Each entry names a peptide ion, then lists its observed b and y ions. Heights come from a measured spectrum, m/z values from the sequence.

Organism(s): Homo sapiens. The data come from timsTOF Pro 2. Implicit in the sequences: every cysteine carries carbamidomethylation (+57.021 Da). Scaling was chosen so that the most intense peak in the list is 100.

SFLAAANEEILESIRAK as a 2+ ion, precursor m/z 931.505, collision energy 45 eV
-----
	348.192 <97.4> [b3]
	374.251 <54.9> [y3]
	419.229 <24.2> [b4]
	490.266 <13.7> [b5]
	574.367 <100.0> [y5]
	703.410 <53.6> [y6]
	816.494 <47.1> [y7]
	929.578 <34.6> [y8]
	933.431 <63.4> [b9]
	1046.515 <24.2> [b10]
	1187.663 <68.0> [y10]
	1301.706 <41.8> [y11]
	1372.743 <33.3> [y12]
	1443.780 <42.5> [y13]
-----

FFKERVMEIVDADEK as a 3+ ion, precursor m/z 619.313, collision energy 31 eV
-----
	276.155 <42.0> [y2]
	391.182 <36.7> [y3]
	462.219 <62.1> [y4]
	534.271 <18.4> [b8(2+)]
	577.246 <28.2> [y5]
	590.813 <58.8> [b9(2+)]
	640.347 <52.2> [b10(2+)]
	652.829 <25.3> [y11(2+)]
	676.315 <43.7> [y6]
	697.860 <55.1> [b11(2+)]
	717.351 <93.1> [y12(2+)]
	781.398 <100.0> [y13(2+)]
	789.399 <46.5> [y7]
	790.893 <51.0> [b13(2+)]
	807.451 <40.0> [b6]
	854.932 <32.6> [y14(2+)]
	855.414 <44.5> [b14(2+)]
	918.441 <30.6> [y8]
	1067.534 <21.6> [b8]
	1148.550 <29.4> [y10]
	1180.618 <34.7> [b9]
-----

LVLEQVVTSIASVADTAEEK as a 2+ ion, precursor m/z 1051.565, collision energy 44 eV
-----
	455.286 <79.3> [b4]
	583.345 <51.6> [b5]
	682.413 <100.0> [b6]
	692.310 <50.8> [y6]
	763.347 <41.3> [y7]
	781.482 <87.3> [b7]
	862.415 <66.7> [y8]
	882.529 <46.0> [b8]
	949.447 <90.5> [y9]
	969.562 <58.0> [b9]
	1020.484 <83.3> [y10]
	1082.646 <86.5> [b10]
	1133.568 <55.6> [y11]
	1153.683 <23.0> [b11]
	1220.600 <88.9> [y12]
	1240.715 <38.1> [b12]
	1321.648 <44.4> [y13]
	1410.820 <43.7> [b14]
	1420.717 <7.9> [y14]
	1525.847 <27.8> [b15]
	1647.844 <39.7> [y16]
-----

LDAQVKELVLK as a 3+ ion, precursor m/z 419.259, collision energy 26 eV
-----
	414.781 <91.9> [y7(2+)]
	472.349 <51.5> [y4]
	514.329 <34.6> [y9(2+)]
	571.843 <100.0> [y10(2+)]
	601.392 <67.6> [y5]
	729.487 <40.4> [y6]
	784.420 <58.8> [b7]
	828.555 <47.1> [y7]
	897.504 <62.5> [b8]
	956.614 <20.6> [y8]
	996.572 <44.8> [b9]
-----